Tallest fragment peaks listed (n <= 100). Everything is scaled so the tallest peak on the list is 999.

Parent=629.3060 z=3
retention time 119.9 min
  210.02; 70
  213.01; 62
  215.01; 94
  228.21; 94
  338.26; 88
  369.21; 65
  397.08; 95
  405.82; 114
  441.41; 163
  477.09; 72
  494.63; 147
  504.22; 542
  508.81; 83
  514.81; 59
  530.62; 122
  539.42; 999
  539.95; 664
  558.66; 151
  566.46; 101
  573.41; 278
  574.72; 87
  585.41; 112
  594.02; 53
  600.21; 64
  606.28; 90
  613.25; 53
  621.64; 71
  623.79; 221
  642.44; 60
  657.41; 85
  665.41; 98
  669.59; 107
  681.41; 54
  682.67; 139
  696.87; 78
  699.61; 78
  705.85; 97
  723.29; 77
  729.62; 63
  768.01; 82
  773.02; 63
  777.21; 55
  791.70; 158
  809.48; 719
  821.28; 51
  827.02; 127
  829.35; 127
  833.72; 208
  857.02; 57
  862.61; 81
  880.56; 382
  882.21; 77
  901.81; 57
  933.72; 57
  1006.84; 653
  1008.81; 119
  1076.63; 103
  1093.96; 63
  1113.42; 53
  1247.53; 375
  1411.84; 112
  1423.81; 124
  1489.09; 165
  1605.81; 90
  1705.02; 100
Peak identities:
- y2+, 338.26
- b4+, 477.09
- y8++, 504.22
- b12-H2O++, 573.41
- y10++, 574.72
- b5-H2O+, 606.28
- b6+, 681.41
- y5+, 723.29
- b8+, 809.48
- b9-H2O+, 862.61
- b9+, 880.56
- y8+, 1006.84
- b11+, 1076.63
Best hit: SFELFGGAAPVSQQEYR [high]
Formula: C85H124N22O27
Calculated mass: 1884.9006 Da
Error: -2.4 ppm
Bond coverage: 8 of 16
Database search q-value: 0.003

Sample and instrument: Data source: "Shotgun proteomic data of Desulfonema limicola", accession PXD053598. The sample was obtained from Desulfonema limicola str. Jadebusen. Digestion: trypsin. Data acquired on Bruker Daltonics amaZon series. Fragment masses are of low resolution, good to about 0.5 m/z.